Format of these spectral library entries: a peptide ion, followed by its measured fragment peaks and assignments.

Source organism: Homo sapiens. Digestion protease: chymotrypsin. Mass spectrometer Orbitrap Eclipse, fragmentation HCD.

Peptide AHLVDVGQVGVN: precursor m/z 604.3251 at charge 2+
120.081 36
129.102 186
129.113 21
133.060 155 y1
136.075 75
138.067 25
157.097 38
166.086 20
178.134 32
181.569 52
182.081 26
185.165 70
186.087 30
188.072 26
206.130 20
209.103 62 b2
213.159 50
215.139 34
217.137 55
223.106 31
223.155 999
226.119 23
230.114 21
232.129 47 y2
240.133 23
242.151 22
243.134 25
245.131 42
251.150 870
322.188 96 b3
329.184 24
346.690 21 b7++
354.149 26
355.203 21
364.181 335
382.191 124
397.220 47
410.722 22 b8++
421.256 43 b4
439.213 39
457.224 21
467.234 28
518.272 22 b5-H2O
536.284 69 b5
558.283 24
586.277 47
607.354 25 a6
635.352 131 b6
672.365 25 y7
684.370 21
692.372 72 b7
709.391 45
767.402 40
792.453 24
804.417 21
820.431 229 b8
877.443 24
878.424 26
895.455 22
914.484 21
919.501 50 b9
959.492 26 b10-NH3
976.520 142 b10
996.511 83
Confidence: near certain